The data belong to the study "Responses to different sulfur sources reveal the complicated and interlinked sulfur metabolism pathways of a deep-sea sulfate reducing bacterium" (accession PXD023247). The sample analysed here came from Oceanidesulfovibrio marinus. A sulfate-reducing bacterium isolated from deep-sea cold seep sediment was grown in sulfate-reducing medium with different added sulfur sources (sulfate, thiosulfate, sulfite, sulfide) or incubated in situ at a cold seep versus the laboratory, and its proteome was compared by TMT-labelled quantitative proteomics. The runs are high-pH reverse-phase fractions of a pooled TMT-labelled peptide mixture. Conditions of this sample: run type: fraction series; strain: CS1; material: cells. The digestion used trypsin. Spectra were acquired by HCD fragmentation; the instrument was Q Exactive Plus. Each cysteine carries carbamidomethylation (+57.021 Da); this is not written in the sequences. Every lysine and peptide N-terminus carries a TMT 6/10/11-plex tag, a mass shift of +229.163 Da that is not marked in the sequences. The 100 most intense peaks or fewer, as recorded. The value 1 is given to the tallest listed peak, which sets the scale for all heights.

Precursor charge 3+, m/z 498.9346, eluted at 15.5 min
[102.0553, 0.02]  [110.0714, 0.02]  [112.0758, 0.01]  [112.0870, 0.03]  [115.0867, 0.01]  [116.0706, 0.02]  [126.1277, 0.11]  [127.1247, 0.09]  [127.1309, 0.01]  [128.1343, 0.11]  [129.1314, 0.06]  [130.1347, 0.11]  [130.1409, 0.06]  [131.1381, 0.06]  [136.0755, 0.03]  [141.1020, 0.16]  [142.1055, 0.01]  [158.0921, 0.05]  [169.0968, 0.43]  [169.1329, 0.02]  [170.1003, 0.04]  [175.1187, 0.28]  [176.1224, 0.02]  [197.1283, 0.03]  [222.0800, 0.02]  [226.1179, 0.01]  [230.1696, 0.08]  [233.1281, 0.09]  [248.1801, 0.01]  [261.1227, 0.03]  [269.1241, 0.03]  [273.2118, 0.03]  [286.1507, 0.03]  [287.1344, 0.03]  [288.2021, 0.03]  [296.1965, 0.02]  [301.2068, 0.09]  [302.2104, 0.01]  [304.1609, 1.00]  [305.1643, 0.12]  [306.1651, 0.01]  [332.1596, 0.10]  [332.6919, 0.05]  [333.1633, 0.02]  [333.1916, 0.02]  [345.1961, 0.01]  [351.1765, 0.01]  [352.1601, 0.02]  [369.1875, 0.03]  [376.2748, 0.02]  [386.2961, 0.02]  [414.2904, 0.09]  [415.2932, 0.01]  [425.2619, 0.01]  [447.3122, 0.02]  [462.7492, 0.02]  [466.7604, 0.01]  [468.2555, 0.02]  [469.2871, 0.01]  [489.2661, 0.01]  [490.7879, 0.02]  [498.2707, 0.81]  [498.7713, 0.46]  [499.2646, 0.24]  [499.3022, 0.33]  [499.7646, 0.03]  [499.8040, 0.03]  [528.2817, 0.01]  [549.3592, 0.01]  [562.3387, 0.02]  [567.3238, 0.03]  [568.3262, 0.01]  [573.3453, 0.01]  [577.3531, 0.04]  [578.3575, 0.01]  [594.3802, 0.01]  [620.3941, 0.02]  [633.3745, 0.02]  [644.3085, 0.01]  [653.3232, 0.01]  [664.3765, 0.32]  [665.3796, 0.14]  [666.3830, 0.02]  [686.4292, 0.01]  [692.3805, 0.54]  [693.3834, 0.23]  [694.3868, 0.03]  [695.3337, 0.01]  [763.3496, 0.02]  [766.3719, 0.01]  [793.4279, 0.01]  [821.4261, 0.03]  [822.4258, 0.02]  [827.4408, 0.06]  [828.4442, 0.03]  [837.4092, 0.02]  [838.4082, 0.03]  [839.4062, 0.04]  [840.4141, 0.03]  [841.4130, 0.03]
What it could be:
  M[+15.9949]EEQVADAK - 0.90
Modified residues: oxidation on M1 | Theoretical neutral mass: 1493.7801 Da | Precursor mass error: +1.2 ppm | Matched intensity: 10% | Order not fixed by the main ion series: M1-Q4
Annotated peaks: 102.0553 [immonium E] | 126.1277 [reporter] | 127.1247 [reporter] | 127.1309 [reporter] | 128.1343 [reporter] | 129.1314 [reporter] | 130.1347 [reporter] | 130.1409 [reporter] | 131.1381 [reporter] | 230.1696 [cleaved tag] | 376.2748 [y1] | 447.3122 [y2] | 562.3387 [y3] | 633.3745 [y4] | 763.3496 [b4]